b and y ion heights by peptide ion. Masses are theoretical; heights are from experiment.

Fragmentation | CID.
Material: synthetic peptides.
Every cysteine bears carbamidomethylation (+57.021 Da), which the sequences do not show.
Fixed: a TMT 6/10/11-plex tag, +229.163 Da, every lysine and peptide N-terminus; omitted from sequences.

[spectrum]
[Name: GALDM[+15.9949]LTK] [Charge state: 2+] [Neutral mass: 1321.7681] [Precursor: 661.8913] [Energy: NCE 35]
mass  Int.  ion
1036.591  3  y(7)+
965.554  10  y(6)+
947.507  13  b(7)+
852.470  11  y(5)+
846.459  7  b(6)+
737.443  52  y(4)+
733.375  4  b(5)+
590.407  9  y(3)+
586.340  100  b(4)+
477.323  13  y(2)+
471.313  15  b(3)+
376.276  30  y(1)+
358.229  11  b(2)+
287.192  5  b(1)+

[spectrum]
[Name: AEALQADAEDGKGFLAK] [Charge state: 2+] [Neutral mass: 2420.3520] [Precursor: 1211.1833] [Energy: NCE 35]
mass  Int.  ion
1992.117  2  y(15)+
1975.054  4  b(15)+
1921.079  1  y(14)+
1861.970  2  b(14)+
1807.995  3  y(13)+
1714.901  2  b(13)+
1679.937  8  y(12)+
1657.880  7  b(12)+
1608.900  6  y(11)+
1493.873  35  y(10)+
1422.836  4  y(9)+
1300.622  2  b(11)+
1293.793  6  y(8)+
1243.600  66  b(10)+
1178.766  100  y(7)+
1128.573  7  b(9)+
1121.745  4  y(6)+
1061.083  8  y(16)++
1023.549  9  b(16)++
999.531  6  b(8)+
996.562  5  y(15)++
988.030  10  b(15)++
961.043  2  y(14)++
931.488  5  b(14)++
928.494  36  b(7)+
829.443  5  b(12)++
813.467  5  b(6)+
764.487  7  y(5)+
747.440  13  y(10)++
742.430  12  b(5)+
711.922  2  y(9)++
707.465  2  y(4)+
647.400  2  y(8)++
614.371  7  b(4)+
560.397  2  y(3)+
501.287  2  b(3)+
447.313  3  y(2)+
430.250  4  b(2)+
376.276  3  y(1)+

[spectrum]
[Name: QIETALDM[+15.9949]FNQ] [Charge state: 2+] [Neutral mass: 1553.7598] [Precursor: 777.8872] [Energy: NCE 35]
mass  Int.  ion
1408.698  11  b(10)+
1294.655  22  b(9)+
1197.546  7  y(10)+
1147.587  26  b(8)+
1084.462  7  y(9)+
1000.551  20  b(7)+
955.419  15  y(8)+
885.524  100  b(6)+
854.371  9  y(7)+
783.334  2  y(6)+
701.403  28  b(4)+
670.250  50  y(5)+
600.355  37  b(3)+
555.223  7  y(4)+
471.313  13  b(2)+
408.188  9  y(3)+
358.229  7  b(1)+
261.119  7  y(2)+